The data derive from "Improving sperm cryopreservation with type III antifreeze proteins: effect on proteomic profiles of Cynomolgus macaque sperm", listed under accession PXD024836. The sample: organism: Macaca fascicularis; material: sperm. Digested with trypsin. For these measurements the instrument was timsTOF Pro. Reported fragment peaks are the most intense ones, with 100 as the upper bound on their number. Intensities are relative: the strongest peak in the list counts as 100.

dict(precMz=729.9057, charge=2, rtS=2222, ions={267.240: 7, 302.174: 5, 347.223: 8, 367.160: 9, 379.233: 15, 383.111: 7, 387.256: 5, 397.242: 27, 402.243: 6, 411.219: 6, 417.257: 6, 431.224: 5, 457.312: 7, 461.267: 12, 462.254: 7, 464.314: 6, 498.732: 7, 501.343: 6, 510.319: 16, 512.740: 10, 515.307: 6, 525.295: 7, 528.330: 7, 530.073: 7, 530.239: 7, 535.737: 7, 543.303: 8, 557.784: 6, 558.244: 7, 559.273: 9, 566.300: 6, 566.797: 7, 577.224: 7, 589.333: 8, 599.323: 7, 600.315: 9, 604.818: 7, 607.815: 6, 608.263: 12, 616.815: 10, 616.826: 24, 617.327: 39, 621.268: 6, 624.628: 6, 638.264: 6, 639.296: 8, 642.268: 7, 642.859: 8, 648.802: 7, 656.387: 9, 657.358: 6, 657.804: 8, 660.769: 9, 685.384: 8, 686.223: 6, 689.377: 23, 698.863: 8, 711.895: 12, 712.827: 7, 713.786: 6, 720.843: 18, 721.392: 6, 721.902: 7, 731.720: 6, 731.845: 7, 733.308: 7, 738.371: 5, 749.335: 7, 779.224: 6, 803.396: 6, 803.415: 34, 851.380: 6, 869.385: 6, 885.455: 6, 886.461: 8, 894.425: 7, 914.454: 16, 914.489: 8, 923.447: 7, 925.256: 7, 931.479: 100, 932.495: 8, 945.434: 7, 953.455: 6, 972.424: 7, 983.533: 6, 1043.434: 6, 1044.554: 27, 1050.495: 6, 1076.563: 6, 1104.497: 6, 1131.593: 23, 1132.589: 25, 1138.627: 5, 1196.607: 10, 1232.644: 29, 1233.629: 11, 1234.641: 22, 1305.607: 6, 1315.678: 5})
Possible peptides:
1. LITSLQNDINTVK 0.99
PTMs: none
Monoisotopic mass: 1457.8090 Da
Error: -8.3 ppm
Explained intensity: 41%
Bonds covered: 9 of 12
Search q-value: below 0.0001
Annotation: y3 = 347.223 | b4-H2O = 397.242 | y4 = 461.267 | b5-H2O = 510.319 | b5 = 528.330 | y10-NH3++ = 557.784 | y10++ = 566.300 | y10++ 13C = 566.797 | y11-H2O++ = 607.815 | y11++ = 616.826 | b6 = 656.387 | y6 = 689.377 | precursor-NH3++ = 721.392 | y7 = 803.415 | b8 = 885.455 | y8-NH3 = 914.454 | y8 = 931.479 | y9 = 1044.554 | y10 = 1131.593 | y10 13C = 1132.589 | b11-NH3 = 1196.607 | y11 = 1232.644